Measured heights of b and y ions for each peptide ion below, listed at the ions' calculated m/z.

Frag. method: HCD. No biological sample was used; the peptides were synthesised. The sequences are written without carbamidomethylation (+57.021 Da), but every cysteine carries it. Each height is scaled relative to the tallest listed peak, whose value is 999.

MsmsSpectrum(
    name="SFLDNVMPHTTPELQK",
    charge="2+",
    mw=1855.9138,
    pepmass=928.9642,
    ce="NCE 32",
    peakList={
    147.113: (124, "y1+"),
    235.108: (434, "b2+"),
    275.171: (112, "y2+"),
    348.192: (102, "b3+"),
    388.255: (122, "y3+"),
    463.219: (113, "b4+"),
    477.256: (51, "y8++"),
    525.783: (98, "y9++"),
    577.262: (116, "b5+"),
    591.303: (20, "y10++"),
    614.351: (543, "y5+"),
    676.330: (259, "b6+"),
    697.858: (37, "y12++"),
    715.398: (182, "y6+"),
    755.372: (45, "y13++"),
    807.371: (65, "b7+"),
    811.914: (39, "y14++"),
    816.446: (184, "y7+"),
    953.505: (233, "y8+"),
    1041.482: (30, "b9+"),
    1050.558: (999, "y9+"),
    1142.530: (34, "b10+"),
    1181.598: (331, "y10+"),
    1243.578: (29, "b11+"),
    1280.667: (73, "y11+"),
    1394.710: (66, "y12+"),
    1469.673: (40, "b13+"),
    1509.737: (106, "y13+"),
    1582.757: (23, "b14+"),
    1622.821: (26, "y14+"),
    1710.816: (17, "b15+")
}
)

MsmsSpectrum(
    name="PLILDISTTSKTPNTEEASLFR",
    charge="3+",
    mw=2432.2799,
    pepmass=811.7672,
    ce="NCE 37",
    peakList={
    175.119: (90, "y1+"),
    211.144: (999, "b2+"),
    322.187: (36, "y2+"),
    324.228: (313, "b3+"),
    435.271: (24, "y3+"),
    437.312: (41, "b4+"),
    522.303: (54, "y4+"),
    552.339: (163, "b5+"),
    582.288: (41, "y10++"),
    593.341: (129, "y5+"),
    632.812: (13, "y11++"),
    696.859: (10, "y12++"),
    722.383: (108, "y6+"),
    740.376: (9, "y13++"),
    752.455: (7, "b7+"),
    790.899: (9, "y14++"),
    841.423: (11, "y15++"),
    851.426: (66, "y7+"),
    884.939: (15, "y16++"),
    941.481: (10, "y17++"),
    952.473: (77, "y8+"),
    998.995: (15, "y18++"),
    1000.015: (7, "b19++"),
    1055.537: (12, "y19++"),
    1066.516: (70, "y9+"),
    1112.079: (7, "y20++"),
    1163.569: (565, "y10+"),
    1168.621: (4, "y21++"),
    1264.617: (174, "y11+"),
    1392.712: (48, "y12+"),
    1479.744: (58, "y13+"),
    1580.792: (34, "y14+"),
    1681.839: (15, "y15+"),
    1768.871: (16, "y16+")
}
)

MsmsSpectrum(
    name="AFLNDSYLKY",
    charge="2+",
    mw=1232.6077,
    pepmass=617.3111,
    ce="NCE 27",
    peakList={
    182.081: (132, "y1+"),
    219.113: (679, "b2+"),
    310.176: (347, "y2+"),
    332.197: (107, "b3+"),
    423.260: (95, "y3+"),
    446.240: (26, "b4+"),
    508.258: (146, "y8++"),
    526.774: (6, "b9++"),
    561.267: (31, "b5+"),
    581.793: (65, "y9++"),
    586.324: (67, "y4+"),
    648.299: (15, "b6+"),
    673.356: (137, "y5+"),
    788.383: (233, "y6+"),
    811.362: (47, "b7+"),
    902.425: (772, "y7+"),
    924.446: (49, "b8+"),
    1015.509: (999, "y8+"),
    1052.541: (16, "b9+"),
    1162.578: (46, "y9+")
}
)

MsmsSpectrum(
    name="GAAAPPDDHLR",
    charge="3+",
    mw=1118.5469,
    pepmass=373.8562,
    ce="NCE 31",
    peakList={
    129.066: (312, "b2+"),
    175.119: (195, "y1+"),
    200.103: (265, "b3+"),
    213.135: (41, "y3++"),
    270.648: (50, "y4++"),
    271.140: (27, "b4+"),
    288.203: (52, "y2+"),
    328.162: (22, "y5++"),
    376.688: (623, "y6++"),
    425.214: (999, "y7++"),
    425.262: (130, "y3+"),
    540.289: (175, "y4+"),
    655.316: (185, "y5+"),
    752.369: (820, "y6+"),
    849.421: (101, "y7+")
}
)

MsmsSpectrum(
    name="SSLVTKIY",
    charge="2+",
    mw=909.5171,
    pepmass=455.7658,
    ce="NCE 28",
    peakList={
    175.071: (572, "b2+"),
    182.081: (576, "y1+"),
    288.155: (392, "b3+"),
    295.165: (261, "y2+"),
    312.192: (22, "y5++"),
    368.734: (25, "y6++"),
    387.224: (104, "b4+"),
    423.260: (556, "y3+"),
    488.271: (72, "b5+"),
    524.308: (999, "y4+"),
    616.366: (52, "b6+"),
    623.376: (888, "y5+"),
    729.451: (171, "b7+"),
    736.460: (160, "y6+"),
    823.492: (25, "y7+")
}
)

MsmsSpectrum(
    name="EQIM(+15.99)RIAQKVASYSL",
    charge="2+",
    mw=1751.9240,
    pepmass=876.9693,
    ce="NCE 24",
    peakList={
    258.108: (182, "b2+"),
    371.193: (58, "b3+"),
    382.197: (100, "y3+"),
    469.229: (63, "y4+"),
    540.266: (349, "y5+"),
    557.805: (97, "b9++"),
    607.340: (840, "b10++"),
    639.335: (329, "y6+"),
    642.858: (886, "b11++"),
    674.329: (87, "b5+"),
    686.374: (348, "b12++"),
    748.419: (226, "y13++"),
    767.430: (227, "y7+"),
    767.906: (999, "b13++"),
    787.413: (282, "b6+"),
    811.422: (743, "b14++"),
    812.448: (245, "y14++"),
    858.450: (527, "b7+"),
    895.488: (91, "y8+"),
    966.525: (142, "y9+"),
    986.509: (629, "b8+"),
    1114.604: (329, "b9+"),
    1213.672: (471, "b10+"),
    1284.709: (166, "b11+")
}
)

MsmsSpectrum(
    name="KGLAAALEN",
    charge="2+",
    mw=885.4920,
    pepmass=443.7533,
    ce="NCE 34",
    peakList={
    133.061: (523, "y1+"),
    186.124: (13, "b2+"),
    256.663: (11, "b6++"),
    262.103: (34, "y2+"),
    299.208: (88, "b3+"),
    370.245: (135, "b4+"),
    375.187: (8, "y3+"),
    441.282: (265, "b5+"),
    512.319: (999, "b6+"),
    625.403: (607, "b7+"),
    754.446: (225, "b8+")
}
)

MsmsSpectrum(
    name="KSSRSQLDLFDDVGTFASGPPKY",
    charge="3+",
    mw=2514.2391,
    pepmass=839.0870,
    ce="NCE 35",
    peakList={
    182.081: (156, "y1+"),
    216.134: (31, "b2+"),
    310.176: (128, "y2+"),
    337.683: (38, "b6++"),
    394.225: (92, "b7++"),
    407.229: (226, "y3+"),
    451.738: (667, "b8++"),
    459.267: (35, "b4+"),
    504.282: (999, "y4+"),
    508.280: (325, "b9++"),
    512.759: (25, "y10++"),
    561.303: (407, "y5+"),
    581.814: (96, "b10++"),
    639.328: (144, "b11++"),
    648.335: (377, "y6+"),
    674.358: (98, "b6+"),
    696.841: (365, "b12++"),
    719.372: (216, "y7+"),
    746.376: (51, "b13++"),
    787.442: (91, "b7+"),
    807.396: (30, "y15++"),
    825.410: (32, "b15++"),
    866.441: (170, "y8+"),
    902.469: (550, "b8+"),
    967.488: (104, "y9+"),
    1006.490: (62, "b19++"),
    1015.553: (189, "b9+"),
    1024.510: (467, "y10+"),
    1123.578: (80, "y11+"),
    1162.621: (33, "b10+"),
    1238.605: (62, "y12+"),
    1277.648: (29, "b11+"),
    1353.632: (47, "y13+"),
    1392.675: (27, "b12+")
}
)

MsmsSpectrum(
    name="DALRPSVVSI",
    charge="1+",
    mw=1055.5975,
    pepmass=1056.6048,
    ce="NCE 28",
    peakList={
    456.257: (312, "b4+"),
    601.356: (124, "y6+"),
    838.478: (45, "b8+"),
    870.541: (52, "y8+"),
    925.510: (106, "b9+"),
    941.578: (999, "y9+")
}
)

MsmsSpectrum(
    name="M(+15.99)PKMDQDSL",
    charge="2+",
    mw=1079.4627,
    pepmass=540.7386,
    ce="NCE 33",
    peakList={
    132.102: (999, "y1+"),
    219.134: (820, "y2+"),
    431.675: (282, "b7++"),
    504.231: (195, "b4+"),
    619.258: (329, "b5+"),
    747.316: (227, "b6+"),
    862.343: (598, "b7+"),
    949.375: (200, "b8+")
}
)

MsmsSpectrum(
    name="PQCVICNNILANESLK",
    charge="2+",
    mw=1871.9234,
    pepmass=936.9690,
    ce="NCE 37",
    peakList={
    147.113: (165, "y1+"),
    226.119: (953, "b2+"),
    260.197: (126, "y2+"),
    347.229: (241, "y3+"),
    386.149: (999, "b3+"),
    476.271: (122, "y4+"),
    485.218: (414, "b4+"),
    590.314: (275, "y5+"),
    598.302: (194, "b5+"),
    661.352: (426, "y6+"),
    758.332: (25, "b6+"),
    774.436: (342, "y7+"),
    872.375: (22, "b7+"),
    887.520: (73, "y8+"),
    986.418: (97, "b8+"),
    1001.563: (82, "y9+"),
    1099.502: (52, "b9+"),
    1115.605: (80, "y10+"),
    1275.636: (156, "y11+"),
    1388.720: (80, "y12+"),
    1647.819: (18, "y14+")
}
)

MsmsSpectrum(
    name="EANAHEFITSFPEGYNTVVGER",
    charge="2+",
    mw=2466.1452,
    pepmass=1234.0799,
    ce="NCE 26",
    peakList={
    175.119: (82, "y1+"),
    315.130: (26, "b3+"),
    361.183: (174, "y3+"),
    386.167: (41, "b4+"),
    460.251: (128, "y4+"),
    523.226: (245, "b5+"),
    559.320: (36, "y5+"),
    652.269: (481, "b6+"),
    774.410: (62, "y7+"),
    799.337: (350, "b7+"),
    912.421: (520, "b8+"),
    937.474: (31, "y8+"),
    994.495: (130, "y9+"),
    1013.469: (177, "b9+"),
    1041.500: (119, "y18++"),
    1077.019: (72, "y19++"),
    1100.501: (85, "b10+"),
    1134.040: (71, "y20++"),
    1169.559: (27, "y21++"),
    1220.591: (999, "y11+"),
    1247.569: (192, "b11+"),
    1367.659: (259, "y12+"),
    1454.691: (270, "y13+"),
    1473.664: (54, "b13+"),
    1555.739: (511, "y14+"),
    1668.823: (181, "y15+"),
    1815.891: (230, "y16+"),
    1944.934: (96, "y17+")
}
)